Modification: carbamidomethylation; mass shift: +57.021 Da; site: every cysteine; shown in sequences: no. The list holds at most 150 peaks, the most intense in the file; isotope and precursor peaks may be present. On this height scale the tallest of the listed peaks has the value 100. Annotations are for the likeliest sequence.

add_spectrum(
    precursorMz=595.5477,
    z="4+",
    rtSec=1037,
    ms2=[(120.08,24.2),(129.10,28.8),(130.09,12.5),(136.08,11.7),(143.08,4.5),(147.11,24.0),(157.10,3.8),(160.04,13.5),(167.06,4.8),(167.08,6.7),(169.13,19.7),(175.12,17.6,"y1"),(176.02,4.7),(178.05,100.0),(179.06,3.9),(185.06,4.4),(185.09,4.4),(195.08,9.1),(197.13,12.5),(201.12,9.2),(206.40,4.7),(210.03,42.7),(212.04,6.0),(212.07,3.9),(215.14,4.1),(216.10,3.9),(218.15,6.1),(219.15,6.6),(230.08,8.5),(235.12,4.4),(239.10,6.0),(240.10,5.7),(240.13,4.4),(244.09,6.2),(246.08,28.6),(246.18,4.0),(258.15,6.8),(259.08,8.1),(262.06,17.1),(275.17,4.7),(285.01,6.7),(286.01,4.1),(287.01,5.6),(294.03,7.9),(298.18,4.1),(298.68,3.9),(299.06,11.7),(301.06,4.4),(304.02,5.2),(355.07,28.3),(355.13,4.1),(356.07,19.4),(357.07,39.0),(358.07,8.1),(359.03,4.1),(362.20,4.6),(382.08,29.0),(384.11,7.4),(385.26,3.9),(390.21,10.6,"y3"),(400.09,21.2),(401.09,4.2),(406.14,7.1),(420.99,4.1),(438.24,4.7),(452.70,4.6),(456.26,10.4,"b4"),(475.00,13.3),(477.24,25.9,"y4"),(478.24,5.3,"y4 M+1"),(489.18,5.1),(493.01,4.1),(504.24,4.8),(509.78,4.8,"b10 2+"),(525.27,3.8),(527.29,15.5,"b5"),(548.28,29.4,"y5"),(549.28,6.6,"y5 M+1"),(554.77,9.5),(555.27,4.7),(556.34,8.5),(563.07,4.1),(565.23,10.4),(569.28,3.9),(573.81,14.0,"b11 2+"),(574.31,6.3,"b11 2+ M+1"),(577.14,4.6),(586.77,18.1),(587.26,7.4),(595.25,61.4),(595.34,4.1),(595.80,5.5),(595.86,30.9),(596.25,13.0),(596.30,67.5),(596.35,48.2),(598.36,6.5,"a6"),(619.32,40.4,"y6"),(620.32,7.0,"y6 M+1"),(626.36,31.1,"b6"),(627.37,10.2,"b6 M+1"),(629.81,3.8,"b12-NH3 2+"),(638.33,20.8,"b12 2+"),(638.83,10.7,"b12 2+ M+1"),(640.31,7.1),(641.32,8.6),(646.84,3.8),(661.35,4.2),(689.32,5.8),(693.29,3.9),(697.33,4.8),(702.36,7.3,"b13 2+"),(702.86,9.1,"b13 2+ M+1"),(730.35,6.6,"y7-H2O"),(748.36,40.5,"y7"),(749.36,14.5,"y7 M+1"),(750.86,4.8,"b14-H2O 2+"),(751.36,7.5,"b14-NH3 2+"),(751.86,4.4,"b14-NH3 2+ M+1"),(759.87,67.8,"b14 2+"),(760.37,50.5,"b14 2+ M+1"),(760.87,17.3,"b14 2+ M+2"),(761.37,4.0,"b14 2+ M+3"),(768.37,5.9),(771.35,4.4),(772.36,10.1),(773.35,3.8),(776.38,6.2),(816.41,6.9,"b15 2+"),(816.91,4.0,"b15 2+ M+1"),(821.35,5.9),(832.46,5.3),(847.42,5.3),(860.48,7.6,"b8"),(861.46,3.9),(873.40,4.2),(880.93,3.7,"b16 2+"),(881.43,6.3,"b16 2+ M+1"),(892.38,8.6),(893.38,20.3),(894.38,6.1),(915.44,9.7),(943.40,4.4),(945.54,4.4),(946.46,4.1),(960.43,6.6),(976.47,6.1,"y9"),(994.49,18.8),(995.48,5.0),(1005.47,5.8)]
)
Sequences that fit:
1. RAIDAVPHGTQEQDIEAASSQR 99%
Mods: none | Formula: C97H159N33O37 | Calculated monoisotopic mass: 2378.1575 Da | Precursor error: +1.8 ppm | Explained intensity: 30% | Neutral mass: 2378.162 Da | Residues whose order the peaks leave open: R1-D4, P7-H8, G9-T10, S20-Q21

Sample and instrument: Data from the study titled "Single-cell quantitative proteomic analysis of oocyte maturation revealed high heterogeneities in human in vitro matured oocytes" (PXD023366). Species of origin: Homo sapiens. Single oocytes lysed in RapiGest, reduced with DTT, alkylated with iodoacetamide, digested with trypsin, desalted on StageTips; label-free LC-MS/MS on a Q Exactive HF. The peptides result from digestion with trypsin. Fragmentation by HCD; spectra measured on Q Exactive HF.